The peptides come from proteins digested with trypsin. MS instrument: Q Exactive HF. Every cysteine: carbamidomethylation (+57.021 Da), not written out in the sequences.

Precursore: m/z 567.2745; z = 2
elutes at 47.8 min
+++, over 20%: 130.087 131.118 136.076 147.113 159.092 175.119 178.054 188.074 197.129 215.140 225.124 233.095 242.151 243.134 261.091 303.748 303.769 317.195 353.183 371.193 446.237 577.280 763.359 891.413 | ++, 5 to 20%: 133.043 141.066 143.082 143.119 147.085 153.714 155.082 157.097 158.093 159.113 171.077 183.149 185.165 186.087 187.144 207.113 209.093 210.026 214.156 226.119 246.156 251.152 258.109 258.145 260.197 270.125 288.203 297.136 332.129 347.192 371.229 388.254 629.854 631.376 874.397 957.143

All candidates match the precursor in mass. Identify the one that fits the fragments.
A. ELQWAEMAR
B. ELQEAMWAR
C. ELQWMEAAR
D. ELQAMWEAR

C, peptide ELQWMEAAR.

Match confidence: 99%
Fragment annotation: 143.082 (AA internal); 158.093 (y1-NH3); 159.092 (imm. W); 175.119 (y1); 214.156 (LQ-CO internal); 215.140 (a2); 225.124 (b2-H2O); 233.095 (ME-CO internal); 242.151 (LQ internal); 243.134 (b2); 246.156 (y2); 261.091 (ME internal); 317.195 (y3); 332.129 (MEA internal); 353.183 (b3-H2O); 371.193 (b3); 446.237 (y4); 577.280 (y5); 763.359 (y6); 874.397 (y7-NH3); 891.413 (y7)